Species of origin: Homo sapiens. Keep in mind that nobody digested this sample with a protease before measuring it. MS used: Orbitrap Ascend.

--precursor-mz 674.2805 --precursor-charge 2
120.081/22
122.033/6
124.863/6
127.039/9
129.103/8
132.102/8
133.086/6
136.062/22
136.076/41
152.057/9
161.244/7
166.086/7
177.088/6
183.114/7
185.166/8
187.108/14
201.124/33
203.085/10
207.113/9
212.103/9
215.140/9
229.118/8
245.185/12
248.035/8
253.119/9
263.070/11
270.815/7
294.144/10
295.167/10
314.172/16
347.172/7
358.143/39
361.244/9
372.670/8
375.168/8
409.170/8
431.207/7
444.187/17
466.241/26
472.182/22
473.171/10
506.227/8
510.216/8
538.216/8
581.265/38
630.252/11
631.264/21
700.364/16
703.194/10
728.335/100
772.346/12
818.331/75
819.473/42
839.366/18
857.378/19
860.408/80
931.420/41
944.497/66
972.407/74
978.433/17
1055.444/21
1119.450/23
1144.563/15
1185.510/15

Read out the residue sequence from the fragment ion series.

Given a precursor m/z of 674.2805 and a charge of 2+, the neutral mass equals 1346.546 Da.

From the C-terminus, the y series, with water plus one proton (19.018) as its origin:
y1 166.086: +147.068 = F
y2 253.119: +87.033 = S
y4 466.241: +213.122 = possibly G + R, or N + V (order not shown)
y5 581.265: +115.024 = D
y6 728.335: +147.070 = F
y7 857.378: +129.043 = E
y8 972.407: +115.029 = D
y9 1119.450: +147.043 = M(+15.99)
The last y ion falls 228.10 short of MH+, which corresponds to possibly D + L/I, or E + V, or M + P, or N + N (order not shown)

That gives [228.10 Da]M[Oxidation]DEFD[213.122 Da]SF; these steps do not settle the rest.

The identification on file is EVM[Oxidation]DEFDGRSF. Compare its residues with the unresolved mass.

228.10 = EV (calculated 228.111)
213.122 = GR (calculated 213.123)
The peptide's calculated mass is 1346.545 Da.

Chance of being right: 0.99
Assignments:
mz,ion
166.086,y_1 +F
253.119,y_2 +S
466.241,y_4 +GR
581.265,y_5 +D
728.335,y_6 +F
857.378,y_7 +E
972.407,y_8 +D
1119.450,y_9 +M[Oxidation]
229.118,b_2 +EV
839.366,y_7-H2O
1055.444,y_9-CH4SO
358.143,b_3-H2O
473.171,b_4-H2O
201.124,a_2
120.081,imm. F